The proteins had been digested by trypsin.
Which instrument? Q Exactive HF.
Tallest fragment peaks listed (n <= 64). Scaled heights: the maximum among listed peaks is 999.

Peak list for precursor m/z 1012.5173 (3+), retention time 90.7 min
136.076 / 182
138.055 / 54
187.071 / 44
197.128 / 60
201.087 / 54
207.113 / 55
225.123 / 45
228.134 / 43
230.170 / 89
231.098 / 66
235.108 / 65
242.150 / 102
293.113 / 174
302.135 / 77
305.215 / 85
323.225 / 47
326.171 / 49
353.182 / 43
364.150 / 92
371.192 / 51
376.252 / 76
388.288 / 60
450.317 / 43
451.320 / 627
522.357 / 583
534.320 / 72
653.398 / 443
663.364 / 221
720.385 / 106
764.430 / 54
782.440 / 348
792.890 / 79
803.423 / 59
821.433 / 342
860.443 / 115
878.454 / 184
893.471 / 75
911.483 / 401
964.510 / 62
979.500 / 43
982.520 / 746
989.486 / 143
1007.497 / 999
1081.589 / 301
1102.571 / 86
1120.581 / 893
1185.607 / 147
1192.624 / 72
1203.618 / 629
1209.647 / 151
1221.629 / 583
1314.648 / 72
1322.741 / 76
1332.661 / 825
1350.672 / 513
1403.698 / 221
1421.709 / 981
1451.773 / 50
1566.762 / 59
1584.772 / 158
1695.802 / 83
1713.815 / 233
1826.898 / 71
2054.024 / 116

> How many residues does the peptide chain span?
The peptide has 23 residues.

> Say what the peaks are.
| m/z | ion |
|---|---|
| 136.076 | imm Y |
| 187.071 | int EG |
| 201.087 | int EA |
| 207.113 | int AY-CO |
| 228.134 | int QV |
| 231.098 | int TE |
| 235.108 | int AY |
| 242.150 | int LQ |
| 293.113 | int YE |
| 302.135 | int TEA |
| 305.215 | whole tag |
| 353.182 | int ELQ-H2O |
| 364.150 | int EAY |
| 371.192 | int ELQ |
| 376.252 | b1 |
| 451.320 | y1 |
| 522.357 | y2 |
| 534.320 | b3 |
| 653.398 | y3 |
| 663.364 | b4 |
| 720.385 | b5 |
| 764.430 | y4-H2O |
| 782.440 | y4 |
| 803.423 | b6-H2O |
| 821.433 | b6 |
| 860.443 | b7-H2O |
| 878.454 | b7 |
| 893.471 | y5-H2O |
| 911.483 | y5 |
| 964.510 | y6-H2O |
| 979.500 | a8 |
| 982.520 | y6 |
| 989.486 | b8-H2O |
| 1007.497 | b8 |
| 1081.589 | y7 |
| 1102.571 | b9-H2O |
| 1120.581 | b9 |
| 1192.624 | y8-NH3 |
| 1203.618 | b10-H2O |
| 1209.647 | y8 |
| 1221.629 | b10 |
| 1322.741 | y9 |
| 1332.661 | b11-H2O |
| 1350.672 | b11 |
| 1403.698 | b12-H2O |
| 1421.709 | b12 |
| 1451.773 | y10 |
| 1566.762 | b13-H2O |
| 1584.772 | b13 |
| 1695.802 | b14-H2O |
| 1713.815 | b14 |
| 1826.898 | b15 |
| 2054.024 | b17 |

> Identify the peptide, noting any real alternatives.
(tmtpro)-AGTEGTGELTEAYELQVAEEMAK(tmtpro)
P(correct): 0.99

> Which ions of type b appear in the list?
b1, b3, b4, b5, b6, b7, b8, b9, b10, b11, b12, b13, b14, b15 and b17.

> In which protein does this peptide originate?
Jouberin (Ahi1, Q6DTM3), residues 33 to 55; it is shared, with other genes numbering 1.